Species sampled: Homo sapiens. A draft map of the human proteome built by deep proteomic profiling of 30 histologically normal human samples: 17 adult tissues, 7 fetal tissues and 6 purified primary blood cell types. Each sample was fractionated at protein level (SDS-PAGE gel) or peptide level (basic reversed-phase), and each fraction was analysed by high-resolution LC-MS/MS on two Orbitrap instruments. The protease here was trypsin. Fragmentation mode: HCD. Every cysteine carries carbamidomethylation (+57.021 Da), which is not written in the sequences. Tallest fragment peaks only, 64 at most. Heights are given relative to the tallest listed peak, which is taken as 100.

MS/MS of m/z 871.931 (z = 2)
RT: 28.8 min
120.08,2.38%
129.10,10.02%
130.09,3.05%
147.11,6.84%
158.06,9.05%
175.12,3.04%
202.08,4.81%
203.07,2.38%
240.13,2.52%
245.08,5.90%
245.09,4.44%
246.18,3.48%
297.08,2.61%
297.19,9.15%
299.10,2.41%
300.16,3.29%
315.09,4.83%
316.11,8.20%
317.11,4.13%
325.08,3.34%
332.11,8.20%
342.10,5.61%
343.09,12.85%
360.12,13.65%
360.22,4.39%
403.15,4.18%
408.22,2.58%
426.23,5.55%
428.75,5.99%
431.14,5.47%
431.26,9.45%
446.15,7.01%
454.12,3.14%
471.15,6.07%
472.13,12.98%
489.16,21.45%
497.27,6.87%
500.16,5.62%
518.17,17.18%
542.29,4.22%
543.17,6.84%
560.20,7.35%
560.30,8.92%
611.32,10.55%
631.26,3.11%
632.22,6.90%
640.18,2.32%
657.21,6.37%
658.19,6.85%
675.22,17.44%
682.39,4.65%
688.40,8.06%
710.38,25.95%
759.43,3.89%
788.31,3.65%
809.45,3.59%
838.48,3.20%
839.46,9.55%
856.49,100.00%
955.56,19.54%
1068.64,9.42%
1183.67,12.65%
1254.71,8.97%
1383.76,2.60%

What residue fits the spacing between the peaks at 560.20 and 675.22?
Measured gap 115.02 versus residue mass 115.03: a match to aspartate (D).

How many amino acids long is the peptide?
It contains 16 residues.

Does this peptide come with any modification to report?
Yes: carbamylation on the N-terminus.

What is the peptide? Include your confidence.
- [Carbamyl]-NSDEADLVPAKEANVK: 0.99

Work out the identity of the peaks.
y1 at 147.11, y2 at 246.18, y3 at 360.22, y4 at 431.26, y5 at 560.30, y6 at 688.40, y7 at 759.43, y8 at 856.49, y8 2+ at 428.75, y9 at 955.56, y10 at 1068.64, y11 at 1183.67, y12 at 1254.71, y13 at 1383.76, b1 at 158.06, b2 at 245.09, b3 at 360.12, b4 at 489.16, b5 at 560.20, b6 at 675.22, b7 at 788.31, y1-H2O at 129.10, y1-NH3 at 130.09, y5-H2O at 542.29, y8-H2O at 838.48, y8-NH3 at 839.46, b3-H2O at 342.10, b3-NH3 at 343.09, b4-H2O at 471.15, b4-NH3 at 472.13, b5-NH3 at 543.17, b6-H2O at 657.21, b6-NH3 at 658.19, int(SD) at 203.07, int(DE) at 245.08, int(PAK) at 297.19, int(ADL) at 300.16, int(DEA) at 316.11, int(SDE) at 332.11, int(SDEA) at 403.15, int(PAKE) at 426.23, int(DEAD) at 431.14, int(PAKEA) at 497.27, int(PAKEAN) at 611.32

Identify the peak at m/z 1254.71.
Peak at m/z 1254.71, assigned y12: the last 12 residues (ADLVPAKEANVK), charge 1+.

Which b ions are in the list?
b1, b2, b3, b4, b5, b6 and b7.